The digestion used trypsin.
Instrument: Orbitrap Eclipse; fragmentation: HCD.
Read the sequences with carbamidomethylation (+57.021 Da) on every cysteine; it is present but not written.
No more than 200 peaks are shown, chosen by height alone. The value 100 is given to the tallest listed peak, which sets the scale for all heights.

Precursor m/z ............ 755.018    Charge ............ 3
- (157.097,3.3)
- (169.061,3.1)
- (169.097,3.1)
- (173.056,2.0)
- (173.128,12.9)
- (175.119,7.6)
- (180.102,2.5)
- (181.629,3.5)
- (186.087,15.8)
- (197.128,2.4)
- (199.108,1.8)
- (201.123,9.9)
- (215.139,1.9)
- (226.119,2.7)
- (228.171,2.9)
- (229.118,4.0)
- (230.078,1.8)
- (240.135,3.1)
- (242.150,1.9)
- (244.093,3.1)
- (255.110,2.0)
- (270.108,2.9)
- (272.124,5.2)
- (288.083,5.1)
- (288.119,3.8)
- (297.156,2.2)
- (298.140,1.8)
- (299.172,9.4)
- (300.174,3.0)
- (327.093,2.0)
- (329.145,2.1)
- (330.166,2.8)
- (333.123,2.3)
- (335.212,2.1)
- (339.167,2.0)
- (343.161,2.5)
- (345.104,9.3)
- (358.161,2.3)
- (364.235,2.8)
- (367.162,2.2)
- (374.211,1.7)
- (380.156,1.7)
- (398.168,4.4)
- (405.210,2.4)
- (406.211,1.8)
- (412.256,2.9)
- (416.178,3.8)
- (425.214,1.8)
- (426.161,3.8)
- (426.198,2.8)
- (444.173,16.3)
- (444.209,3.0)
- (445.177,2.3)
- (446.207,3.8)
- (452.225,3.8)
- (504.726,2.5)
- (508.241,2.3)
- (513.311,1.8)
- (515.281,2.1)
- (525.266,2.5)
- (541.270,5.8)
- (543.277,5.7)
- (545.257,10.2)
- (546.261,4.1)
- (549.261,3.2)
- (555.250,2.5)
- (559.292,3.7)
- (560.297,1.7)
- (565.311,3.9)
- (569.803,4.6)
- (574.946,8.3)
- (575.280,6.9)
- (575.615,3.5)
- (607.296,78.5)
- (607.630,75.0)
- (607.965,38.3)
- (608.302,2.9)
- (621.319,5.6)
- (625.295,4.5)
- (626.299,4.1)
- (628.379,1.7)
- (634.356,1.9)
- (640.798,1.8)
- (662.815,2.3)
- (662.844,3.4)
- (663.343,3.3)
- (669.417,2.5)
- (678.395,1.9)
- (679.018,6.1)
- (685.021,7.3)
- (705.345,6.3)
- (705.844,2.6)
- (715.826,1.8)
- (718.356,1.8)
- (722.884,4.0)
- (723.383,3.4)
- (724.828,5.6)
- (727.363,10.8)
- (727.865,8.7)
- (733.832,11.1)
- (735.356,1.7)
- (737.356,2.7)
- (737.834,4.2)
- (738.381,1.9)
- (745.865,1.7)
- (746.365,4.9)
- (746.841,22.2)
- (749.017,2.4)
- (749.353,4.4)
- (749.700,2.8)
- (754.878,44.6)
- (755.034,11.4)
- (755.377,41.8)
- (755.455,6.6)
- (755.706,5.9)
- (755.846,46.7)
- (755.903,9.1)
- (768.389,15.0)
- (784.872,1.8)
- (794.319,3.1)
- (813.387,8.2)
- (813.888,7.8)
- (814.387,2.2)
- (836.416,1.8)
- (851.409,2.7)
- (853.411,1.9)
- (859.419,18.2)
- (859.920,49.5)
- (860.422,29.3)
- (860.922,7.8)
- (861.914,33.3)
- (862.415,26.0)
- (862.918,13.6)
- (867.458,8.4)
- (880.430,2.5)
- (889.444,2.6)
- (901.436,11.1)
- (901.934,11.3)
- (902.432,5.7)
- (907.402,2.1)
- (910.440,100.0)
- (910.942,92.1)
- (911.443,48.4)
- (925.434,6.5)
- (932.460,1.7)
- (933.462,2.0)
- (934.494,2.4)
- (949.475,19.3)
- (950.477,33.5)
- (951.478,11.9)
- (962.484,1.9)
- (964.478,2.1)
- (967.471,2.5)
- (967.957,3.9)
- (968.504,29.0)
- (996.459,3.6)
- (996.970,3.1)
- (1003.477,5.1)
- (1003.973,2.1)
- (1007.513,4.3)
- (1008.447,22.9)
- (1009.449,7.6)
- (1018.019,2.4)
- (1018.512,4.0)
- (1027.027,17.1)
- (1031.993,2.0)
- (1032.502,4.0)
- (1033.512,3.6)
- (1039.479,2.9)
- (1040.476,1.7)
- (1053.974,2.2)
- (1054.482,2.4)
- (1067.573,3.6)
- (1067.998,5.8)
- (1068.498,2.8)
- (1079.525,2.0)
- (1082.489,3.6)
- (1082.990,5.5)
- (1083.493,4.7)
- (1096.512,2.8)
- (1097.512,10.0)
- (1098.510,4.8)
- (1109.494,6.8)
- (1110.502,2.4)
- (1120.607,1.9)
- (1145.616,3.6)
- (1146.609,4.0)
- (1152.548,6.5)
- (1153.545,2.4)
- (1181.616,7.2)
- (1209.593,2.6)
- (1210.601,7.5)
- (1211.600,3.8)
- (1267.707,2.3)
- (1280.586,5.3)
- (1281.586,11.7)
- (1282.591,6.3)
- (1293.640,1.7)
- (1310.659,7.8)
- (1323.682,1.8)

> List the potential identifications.
VGDGDPPGDEWPEQDRLPQR
Probability: 99%

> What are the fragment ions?
175.119 → y(1)
513.311 → y(4)
669.417 → y(5)
335.212 → y(5) 2+
569.803 → y(9) 2+
662.844 → y(10) 2+
727.363 → y(11) 2+
784.872 → y(12) 2+
813.387 → y(13) 2+
861.914 → y(14) 2+
910.440 → y(15) 2+
967.957 → y(16) 2+
996.459 → y(17) 2+
1053.974 → y(18) 2+
1082.489 → y(19) 2+
157.097 → b(2)
272.124 → b(3)
329.145 → b(4)
444.173 → b(5)
718.356 → y(11)-H2O 2+
901.436 → y(15)-H2O 2+
426.161 → b(5)-H2O
416.178 → a(5)
749.017 → p-H2O 3+
230.078 → internal GDG
270.108 → internal GDP
288.083 → internal DGD
345.104 → internal GDGD
367.162 → internal GDPP
445.177 → b(5) isotope
663.343 → y(10) 2+ isotope
727.865 → y(11) 2+ isotope
749.353 → p-H2O 3+ isotope
813.888 → y(13) 2+ isotope
814.387 → y(13) 2+ 2nd isotope
862.415 → y(14) 2+ isotope
862.918 → y(14) 2+ 2nd isotope
901.934 → y(15)-H2O 2+ isotope
902.432 → y(15)-H2O 2+ 2nd isotope
910.942 → y(15) 2+ isotope
911.443 → y(15) 2+ 2nd isotope
1054.482 → y(18) 2+ isotope
1082.990 → y(19) 2+ isotope
1083.493 → y(19) 2+ 2nd isotope

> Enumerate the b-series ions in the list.
b2, b3, b4 and b5.

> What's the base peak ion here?
m/z 910.440 is y(15) 2+: the last 15 residues (PPGDEWPEQDRLPQR), charge 2+.

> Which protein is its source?
UbiA prenyltransferase domain-containing protein 1 (Ubiad1, G3IEF0), residues 21 to 40.

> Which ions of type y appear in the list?
y1, y4, y5, y9, y10, y11, y12, y13, y14, y15, y16, y17, y18 and y19.